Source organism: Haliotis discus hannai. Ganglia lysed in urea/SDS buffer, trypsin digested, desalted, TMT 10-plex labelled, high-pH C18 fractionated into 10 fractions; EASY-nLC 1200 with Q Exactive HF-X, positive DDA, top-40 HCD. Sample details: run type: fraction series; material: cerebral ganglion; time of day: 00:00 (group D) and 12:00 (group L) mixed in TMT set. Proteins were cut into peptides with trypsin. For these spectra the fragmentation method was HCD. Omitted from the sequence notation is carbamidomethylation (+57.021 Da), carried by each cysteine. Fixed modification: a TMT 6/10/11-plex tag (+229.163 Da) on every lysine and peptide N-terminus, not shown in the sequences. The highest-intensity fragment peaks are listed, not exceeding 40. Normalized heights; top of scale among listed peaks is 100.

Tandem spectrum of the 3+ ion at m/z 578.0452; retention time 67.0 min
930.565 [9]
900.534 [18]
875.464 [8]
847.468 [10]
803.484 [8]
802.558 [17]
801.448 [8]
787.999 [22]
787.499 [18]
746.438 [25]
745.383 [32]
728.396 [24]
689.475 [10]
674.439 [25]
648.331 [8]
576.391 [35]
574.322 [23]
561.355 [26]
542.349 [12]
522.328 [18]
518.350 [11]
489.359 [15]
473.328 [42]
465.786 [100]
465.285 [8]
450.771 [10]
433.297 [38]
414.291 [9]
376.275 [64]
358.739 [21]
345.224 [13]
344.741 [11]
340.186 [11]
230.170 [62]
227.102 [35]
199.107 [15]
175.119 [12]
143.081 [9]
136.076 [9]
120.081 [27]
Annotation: y1 +K (376.275); y2 +L (489.359); y3 +S (576.391); y4 +L (689.475); y5 +L (802.558); b2^2+ +KE (358.739); b4 +VD (930.565); b4^2+ (465.786); b5^2+ +L (522.328); whole tag (230.170)
Suggested sequence: KEVDLLSLK (secure, 99%)
Modified residues: only the fixed ones; Mass error: +1.3 ppm; Share of listed intensity explained: 40%; Bonds covered: 6 of 8; Source protein: Hemocyanin type 1 (A0A7R6RYX0); Order not shown by the fragments: K1-E2, V3-D4